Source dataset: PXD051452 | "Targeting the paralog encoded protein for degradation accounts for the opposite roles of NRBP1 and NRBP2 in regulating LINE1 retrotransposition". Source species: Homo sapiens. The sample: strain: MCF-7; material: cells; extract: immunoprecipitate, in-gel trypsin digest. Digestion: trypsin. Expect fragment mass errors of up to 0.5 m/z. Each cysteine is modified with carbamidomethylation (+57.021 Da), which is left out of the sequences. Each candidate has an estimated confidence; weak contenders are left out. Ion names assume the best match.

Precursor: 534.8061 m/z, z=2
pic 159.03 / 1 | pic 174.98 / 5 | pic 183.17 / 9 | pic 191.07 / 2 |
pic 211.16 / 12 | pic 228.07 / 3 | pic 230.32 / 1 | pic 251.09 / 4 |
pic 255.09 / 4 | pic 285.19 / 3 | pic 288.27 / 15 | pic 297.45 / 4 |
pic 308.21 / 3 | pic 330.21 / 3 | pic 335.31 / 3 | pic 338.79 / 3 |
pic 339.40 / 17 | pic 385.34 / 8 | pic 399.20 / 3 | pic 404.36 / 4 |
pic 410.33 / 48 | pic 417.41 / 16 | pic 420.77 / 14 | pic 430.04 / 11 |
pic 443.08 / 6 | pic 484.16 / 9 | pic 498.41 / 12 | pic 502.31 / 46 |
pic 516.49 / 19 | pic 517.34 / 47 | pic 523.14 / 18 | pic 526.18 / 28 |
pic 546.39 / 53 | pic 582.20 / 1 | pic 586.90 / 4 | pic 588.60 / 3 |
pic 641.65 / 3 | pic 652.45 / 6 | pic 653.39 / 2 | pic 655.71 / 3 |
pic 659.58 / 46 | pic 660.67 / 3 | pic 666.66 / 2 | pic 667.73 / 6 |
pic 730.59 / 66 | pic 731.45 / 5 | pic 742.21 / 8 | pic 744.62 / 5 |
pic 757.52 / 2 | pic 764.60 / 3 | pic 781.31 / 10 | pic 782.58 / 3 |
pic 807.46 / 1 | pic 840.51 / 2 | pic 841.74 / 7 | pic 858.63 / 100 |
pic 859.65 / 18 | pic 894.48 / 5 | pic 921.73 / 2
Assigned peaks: a2 at 183.17, b2 at 211.16, y2 at 288.27, b3 at 339.40, b4 at 410.33, y3 at 417.41, y7++ at 430.04, prec-H2O++ at 526.18, y4 at 546.39, b6 at 652.45, b6 13C at 653.39, y5 at 659.58, y5 13C at 660.67, y6 at 730.59, y6 13C at 731.45, b7-NH3 at 764.60, b7 at 781.31, y7-H2O at 840.51, y7 at 858.63, y7 13C at 859.65, b8 at 894.48
Top candidate: (+26.02)-ALQALEELR - fairly confident, 85%
PTMs: an acetaldehyde adduct on the N-terminus
Error: +0.1 ppm
Intensity explained: 63%
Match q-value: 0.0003
Neutral mass: 1067.598 Da
Residues the ladder does not order: A1-L2